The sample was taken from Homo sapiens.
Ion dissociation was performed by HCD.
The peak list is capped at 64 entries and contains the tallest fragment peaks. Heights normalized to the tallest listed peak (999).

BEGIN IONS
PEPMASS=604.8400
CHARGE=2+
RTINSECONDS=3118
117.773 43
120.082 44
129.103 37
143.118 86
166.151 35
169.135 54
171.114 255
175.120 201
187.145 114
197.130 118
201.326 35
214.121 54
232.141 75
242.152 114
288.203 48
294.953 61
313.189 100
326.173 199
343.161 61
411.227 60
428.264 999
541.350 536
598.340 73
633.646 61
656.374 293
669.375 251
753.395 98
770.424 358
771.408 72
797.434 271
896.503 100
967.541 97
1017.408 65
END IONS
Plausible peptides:
  VAAAVQAFYLR 0.90
Modifications: none
Chemical formula: C57H89N15O14
Theoretical neutral mass: 1207.6713 Da
Share of listed intensity explained: 33%
Organism: Homo sapiens
Measured neutral mass: 1207.665 Da
Stretches of unproven order: V1-A2, F8-Y9
Fragment matches: {"797.434": "y6+", "171.114": "b2+", "669.375": "y5+", "175.120": "y1+", "242.152": "b3+", "313.189": "b4+", "896.503": "y7+", "967.541": "y8+", "143.118": "a2+", "598.340": "y4+", "214.121": "internal AAA", "288.203": "y2+", "120.082": "immonium F"}